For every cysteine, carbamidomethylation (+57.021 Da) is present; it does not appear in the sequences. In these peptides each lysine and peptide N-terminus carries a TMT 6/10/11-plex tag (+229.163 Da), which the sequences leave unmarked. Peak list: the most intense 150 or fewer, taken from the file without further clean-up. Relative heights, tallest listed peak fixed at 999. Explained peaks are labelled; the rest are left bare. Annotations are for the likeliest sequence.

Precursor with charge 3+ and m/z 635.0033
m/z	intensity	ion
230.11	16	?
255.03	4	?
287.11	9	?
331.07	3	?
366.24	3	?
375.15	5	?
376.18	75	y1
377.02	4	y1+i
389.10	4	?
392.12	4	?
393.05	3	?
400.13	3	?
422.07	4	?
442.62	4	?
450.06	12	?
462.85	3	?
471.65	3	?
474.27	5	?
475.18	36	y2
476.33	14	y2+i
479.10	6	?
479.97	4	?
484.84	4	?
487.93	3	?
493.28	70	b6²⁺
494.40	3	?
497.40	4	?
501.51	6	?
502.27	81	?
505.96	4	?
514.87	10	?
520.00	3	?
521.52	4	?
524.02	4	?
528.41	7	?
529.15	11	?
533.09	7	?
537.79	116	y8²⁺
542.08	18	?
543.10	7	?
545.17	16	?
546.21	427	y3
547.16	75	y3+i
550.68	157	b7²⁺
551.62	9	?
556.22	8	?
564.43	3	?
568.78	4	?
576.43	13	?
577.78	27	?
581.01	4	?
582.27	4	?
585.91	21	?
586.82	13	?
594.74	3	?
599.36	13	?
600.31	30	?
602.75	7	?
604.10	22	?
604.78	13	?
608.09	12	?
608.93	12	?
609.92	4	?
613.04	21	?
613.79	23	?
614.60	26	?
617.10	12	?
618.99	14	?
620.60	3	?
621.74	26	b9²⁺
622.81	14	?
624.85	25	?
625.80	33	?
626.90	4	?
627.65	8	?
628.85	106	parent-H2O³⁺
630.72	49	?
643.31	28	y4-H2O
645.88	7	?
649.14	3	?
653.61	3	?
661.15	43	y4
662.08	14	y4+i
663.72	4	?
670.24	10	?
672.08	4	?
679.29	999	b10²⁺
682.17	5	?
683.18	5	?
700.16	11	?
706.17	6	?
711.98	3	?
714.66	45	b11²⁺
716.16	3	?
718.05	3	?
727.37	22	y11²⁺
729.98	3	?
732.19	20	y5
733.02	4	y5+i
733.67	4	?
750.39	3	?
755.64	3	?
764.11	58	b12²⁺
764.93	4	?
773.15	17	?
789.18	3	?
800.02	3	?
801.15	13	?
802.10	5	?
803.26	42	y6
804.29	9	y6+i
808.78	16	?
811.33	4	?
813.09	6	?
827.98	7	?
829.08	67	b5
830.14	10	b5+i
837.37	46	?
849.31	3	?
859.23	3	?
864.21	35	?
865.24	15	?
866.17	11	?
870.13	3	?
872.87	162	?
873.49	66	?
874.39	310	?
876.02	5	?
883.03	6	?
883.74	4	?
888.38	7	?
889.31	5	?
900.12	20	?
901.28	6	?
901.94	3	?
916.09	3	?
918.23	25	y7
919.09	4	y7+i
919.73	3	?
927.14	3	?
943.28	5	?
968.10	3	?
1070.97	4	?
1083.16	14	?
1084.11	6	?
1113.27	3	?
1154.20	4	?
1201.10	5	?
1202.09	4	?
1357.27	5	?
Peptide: GYYSERDAADAVK
How sure: 99%
Modified residues: only the fixed ones; Protein match: Calcium/calmodulin-dependent protein kinase type IV (Camk4, Q8BGR3); Position in protein: 130-142; Species: Mus musculus; Stretches of unproven order: G1-Y2, Y3-E5

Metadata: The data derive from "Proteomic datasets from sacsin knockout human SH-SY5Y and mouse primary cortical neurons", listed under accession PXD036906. Sample from Mus musculus. The enzyme used for digestion was trypsin. The data were collected using CID fragmentation. Fragment m/z values are accurate only to about 0.5.